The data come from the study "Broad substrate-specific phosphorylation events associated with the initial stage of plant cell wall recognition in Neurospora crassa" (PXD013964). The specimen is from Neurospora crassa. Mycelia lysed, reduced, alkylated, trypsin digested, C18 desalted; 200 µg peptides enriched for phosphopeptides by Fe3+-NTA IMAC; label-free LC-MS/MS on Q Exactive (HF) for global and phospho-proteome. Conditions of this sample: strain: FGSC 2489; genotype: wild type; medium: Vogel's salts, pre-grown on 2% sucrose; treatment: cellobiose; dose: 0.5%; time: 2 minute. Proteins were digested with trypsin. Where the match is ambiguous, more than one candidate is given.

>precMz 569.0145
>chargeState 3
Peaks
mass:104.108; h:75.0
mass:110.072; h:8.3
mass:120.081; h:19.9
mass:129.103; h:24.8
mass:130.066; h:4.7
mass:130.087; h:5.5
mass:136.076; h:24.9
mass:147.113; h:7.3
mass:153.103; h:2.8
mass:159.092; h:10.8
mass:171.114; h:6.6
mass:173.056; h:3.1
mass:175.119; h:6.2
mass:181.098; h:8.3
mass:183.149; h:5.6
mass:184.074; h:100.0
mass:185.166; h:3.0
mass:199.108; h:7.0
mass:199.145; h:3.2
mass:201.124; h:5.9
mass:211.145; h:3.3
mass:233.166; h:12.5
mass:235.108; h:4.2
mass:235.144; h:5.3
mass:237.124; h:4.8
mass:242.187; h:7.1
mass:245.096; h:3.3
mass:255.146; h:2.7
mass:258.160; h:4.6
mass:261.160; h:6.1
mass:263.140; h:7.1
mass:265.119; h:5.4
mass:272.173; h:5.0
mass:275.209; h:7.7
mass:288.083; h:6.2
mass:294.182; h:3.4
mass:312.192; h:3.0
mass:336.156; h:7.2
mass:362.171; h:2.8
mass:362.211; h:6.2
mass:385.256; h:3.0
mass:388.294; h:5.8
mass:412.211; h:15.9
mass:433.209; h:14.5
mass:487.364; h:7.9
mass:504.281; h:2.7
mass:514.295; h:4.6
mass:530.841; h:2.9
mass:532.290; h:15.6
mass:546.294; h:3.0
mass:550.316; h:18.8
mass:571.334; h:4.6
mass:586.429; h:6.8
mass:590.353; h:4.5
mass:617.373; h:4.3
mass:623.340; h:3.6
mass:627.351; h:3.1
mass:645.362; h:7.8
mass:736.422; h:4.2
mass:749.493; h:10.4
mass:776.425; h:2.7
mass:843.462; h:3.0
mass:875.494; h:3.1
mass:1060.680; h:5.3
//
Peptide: LPTYAVPTIYVVLKK
ID confidence: firm
Runners-up: none found
Monoisotopic mass: 1704.0226 Da
Error: -0.5 ppm
Matched intensity: 24%
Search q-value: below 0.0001
Protein: Alpha-aminoadipate reductase (lys-3, Q1K933)
Species: Neurospora crassa
Measured neutral mass: 1704.022 Da
Residues whose order the peaks leave open: L1-P2, Y4-A5, P7-T8
Assigned peaks:
136.08,imm(Y)
129.10,y1-H2O
749.49,y6
487.36,y4
645.36,b6
275.21,y2
147.11,y1
586.43,y5
388.29,y3
183.15,a2
130.09,y1-NH3
1060.68,y9
294.18,b3-H2O
211.15,b2
627.35,b6-H2O
843.46,b8
546.29,b5
312.19,b3
530.84,y9^2